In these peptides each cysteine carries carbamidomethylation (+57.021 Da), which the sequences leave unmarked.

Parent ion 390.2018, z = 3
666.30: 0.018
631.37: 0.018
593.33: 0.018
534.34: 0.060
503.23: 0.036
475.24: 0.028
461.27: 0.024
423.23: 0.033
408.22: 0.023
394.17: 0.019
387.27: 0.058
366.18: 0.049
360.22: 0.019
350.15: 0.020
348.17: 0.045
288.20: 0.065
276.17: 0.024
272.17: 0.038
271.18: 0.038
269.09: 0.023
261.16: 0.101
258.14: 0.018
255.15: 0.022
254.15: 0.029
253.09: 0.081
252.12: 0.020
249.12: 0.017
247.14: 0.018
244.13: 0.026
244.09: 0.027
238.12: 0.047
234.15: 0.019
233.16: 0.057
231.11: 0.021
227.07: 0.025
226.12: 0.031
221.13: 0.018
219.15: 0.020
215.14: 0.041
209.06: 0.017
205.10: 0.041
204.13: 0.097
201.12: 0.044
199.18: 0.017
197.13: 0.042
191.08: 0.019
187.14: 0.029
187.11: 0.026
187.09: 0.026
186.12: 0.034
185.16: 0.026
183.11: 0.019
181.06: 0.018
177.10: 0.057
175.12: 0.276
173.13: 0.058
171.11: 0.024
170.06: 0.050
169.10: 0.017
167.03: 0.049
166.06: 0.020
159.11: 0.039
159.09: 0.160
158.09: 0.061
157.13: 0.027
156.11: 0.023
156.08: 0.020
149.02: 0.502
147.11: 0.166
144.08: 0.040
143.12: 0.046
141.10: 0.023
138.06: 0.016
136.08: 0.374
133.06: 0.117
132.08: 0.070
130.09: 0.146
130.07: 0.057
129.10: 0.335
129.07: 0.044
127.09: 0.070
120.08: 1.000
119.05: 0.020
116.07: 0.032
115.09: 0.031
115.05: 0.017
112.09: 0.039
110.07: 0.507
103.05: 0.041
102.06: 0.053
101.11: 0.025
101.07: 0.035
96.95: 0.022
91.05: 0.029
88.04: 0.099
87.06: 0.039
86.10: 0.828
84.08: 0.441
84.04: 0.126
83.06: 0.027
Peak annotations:
84.08	imm(K-NH3)
86.10	imm(L/I)
88.04	imm(D)
101.11	imm(K)
110.07	imm(H)
129.10	y1-H2O
130.09	y1-NH3
136.08	imm(Y)
147.11	y1
159.09	imm(W)
159.11	y3++
186.12	y2-H2O
187.11	y2-NH3
204.13	y2
252.12	b4++
253.09	b2
348.17	b3-H2O
366.18	b3
475.24	a4
503.23	b4
666.30	b5
Peptide matches: {"HDIHYWIGK": 0.90, "HDIHYWLGK": 0.10}
The I/L forms fit the peaks equally well.
PTMs: none; Share of listed intensity explained: 44%; Cleavages seen: 7 of 8

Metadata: The digestion used trypsin. MS2 fragmentation method: HCD.